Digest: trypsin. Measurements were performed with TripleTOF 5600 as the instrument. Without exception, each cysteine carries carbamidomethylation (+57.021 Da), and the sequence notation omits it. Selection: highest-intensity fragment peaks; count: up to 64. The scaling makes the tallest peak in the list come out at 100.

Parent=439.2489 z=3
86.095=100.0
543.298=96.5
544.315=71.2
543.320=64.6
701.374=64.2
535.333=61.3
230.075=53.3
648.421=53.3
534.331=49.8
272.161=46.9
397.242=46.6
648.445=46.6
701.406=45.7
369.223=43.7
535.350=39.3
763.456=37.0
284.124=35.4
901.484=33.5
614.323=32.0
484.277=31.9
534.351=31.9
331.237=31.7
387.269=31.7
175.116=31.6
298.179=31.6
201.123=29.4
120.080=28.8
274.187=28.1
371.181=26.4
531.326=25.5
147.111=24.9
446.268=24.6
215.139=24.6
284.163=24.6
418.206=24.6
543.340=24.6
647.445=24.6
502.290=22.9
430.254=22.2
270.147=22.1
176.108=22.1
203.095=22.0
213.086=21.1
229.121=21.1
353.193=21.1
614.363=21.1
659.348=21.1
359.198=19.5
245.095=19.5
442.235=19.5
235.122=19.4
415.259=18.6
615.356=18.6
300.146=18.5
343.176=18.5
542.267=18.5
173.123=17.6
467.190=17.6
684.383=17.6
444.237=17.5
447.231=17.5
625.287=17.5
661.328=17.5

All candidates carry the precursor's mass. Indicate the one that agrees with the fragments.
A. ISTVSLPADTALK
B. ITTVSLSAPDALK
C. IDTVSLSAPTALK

Candidate B. Matched b and y ions: 3 for A, 11 for B and 4 for C.

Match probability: 0.99
Explained peaks: immonium L/I 86.095, y1 147.111, b2 215.139, y5++ 272.161, internal APD 284.124, b3-H2O 298.179, y3 331.237, b4-H2O 397.242, b4 415.259, y4 446.268, b5-H2O 484.277, b5 502.290, y5 543.320, y6 614.363, b7-H2O 684.383, y7 701.374, y9 901.484